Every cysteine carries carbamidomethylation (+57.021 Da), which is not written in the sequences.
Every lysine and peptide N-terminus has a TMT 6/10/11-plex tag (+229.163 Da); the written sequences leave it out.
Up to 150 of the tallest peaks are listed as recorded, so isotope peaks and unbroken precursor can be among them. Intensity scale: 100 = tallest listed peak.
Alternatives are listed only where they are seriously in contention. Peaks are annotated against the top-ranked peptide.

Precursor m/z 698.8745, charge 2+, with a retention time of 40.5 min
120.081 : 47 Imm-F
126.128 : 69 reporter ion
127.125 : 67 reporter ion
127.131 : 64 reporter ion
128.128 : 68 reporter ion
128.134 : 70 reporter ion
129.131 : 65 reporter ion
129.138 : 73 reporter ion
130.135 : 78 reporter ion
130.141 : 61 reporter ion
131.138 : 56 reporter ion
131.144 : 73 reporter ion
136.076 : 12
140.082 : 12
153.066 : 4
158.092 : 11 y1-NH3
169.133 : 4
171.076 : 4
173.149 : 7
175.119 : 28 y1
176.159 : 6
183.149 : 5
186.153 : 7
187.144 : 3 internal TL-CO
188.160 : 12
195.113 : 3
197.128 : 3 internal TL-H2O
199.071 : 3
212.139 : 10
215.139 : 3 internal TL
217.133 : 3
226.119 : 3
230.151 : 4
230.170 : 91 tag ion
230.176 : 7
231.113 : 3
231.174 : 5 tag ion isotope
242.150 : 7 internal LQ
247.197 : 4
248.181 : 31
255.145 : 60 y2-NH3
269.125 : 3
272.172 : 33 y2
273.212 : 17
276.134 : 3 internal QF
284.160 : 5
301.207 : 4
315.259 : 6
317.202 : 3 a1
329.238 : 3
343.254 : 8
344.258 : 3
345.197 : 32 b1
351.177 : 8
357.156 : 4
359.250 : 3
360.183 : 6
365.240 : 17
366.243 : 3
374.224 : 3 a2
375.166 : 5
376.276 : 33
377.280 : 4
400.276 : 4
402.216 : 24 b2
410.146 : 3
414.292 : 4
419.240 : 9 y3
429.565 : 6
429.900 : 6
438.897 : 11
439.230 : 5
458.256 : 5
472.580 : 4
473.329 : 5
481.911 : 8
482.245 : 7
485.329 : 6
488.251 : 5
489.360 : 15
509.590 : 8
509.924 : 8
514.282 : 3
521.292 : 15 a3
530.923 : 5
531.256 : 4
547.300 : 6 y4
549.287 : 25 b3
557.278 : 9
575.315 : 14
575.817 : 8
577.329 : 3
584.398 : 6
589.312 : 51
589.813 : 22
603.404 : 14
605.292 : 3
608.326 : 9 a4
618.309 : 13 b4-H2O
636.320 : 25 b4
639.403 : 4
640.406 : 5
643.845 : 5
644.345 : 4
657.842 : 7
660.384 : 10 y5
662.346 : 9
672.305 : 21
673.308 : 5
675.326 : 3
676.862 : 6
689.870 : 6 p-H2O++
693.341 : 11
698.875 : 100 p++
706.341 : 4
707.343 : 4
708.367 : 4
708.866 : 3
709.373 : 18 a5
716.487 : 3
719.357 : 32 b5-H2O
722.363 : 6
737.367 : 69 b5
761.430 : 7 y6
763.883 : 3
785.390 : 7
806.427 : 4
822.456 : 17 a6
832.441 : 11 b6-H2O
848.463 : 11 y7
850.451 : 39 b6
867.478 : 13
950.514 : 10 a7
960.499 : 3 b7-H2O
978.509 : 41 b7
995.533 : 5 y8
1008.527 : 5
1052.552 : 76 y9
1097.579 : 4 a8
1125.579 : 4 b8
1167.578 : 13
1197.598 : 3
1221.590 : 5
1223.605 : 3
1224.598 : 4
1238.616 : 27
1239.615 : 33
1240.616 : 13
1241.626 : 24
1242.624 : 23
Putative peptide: DGFSTLQFPR
Conf.: high, 99%
Mods: only the fixed ones; Elemental formula: C61[13C]4H98N15[15N]O18; Calculated monoisotopic mass: 1395.7350 Da; Precursor error: -0.4 ppm; Matched intensity: 67%; Bonds covered: 9 of 9; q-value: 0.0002; Protein: Disks large-associated protein 4 (Dlgap4, P97839); Protein positions: 117-126; Precursor neutral mass: 1395.734 Da; Residues the ladder does not order: none

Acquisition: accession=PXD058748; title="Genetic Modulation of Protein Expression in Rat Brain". Organism(s): Rattus norvegicus. Experimental condition: material: whole brain. Digestion was done with trypsin. Instrument used: Orbitrap Fusion. Fragmentation used: HCD.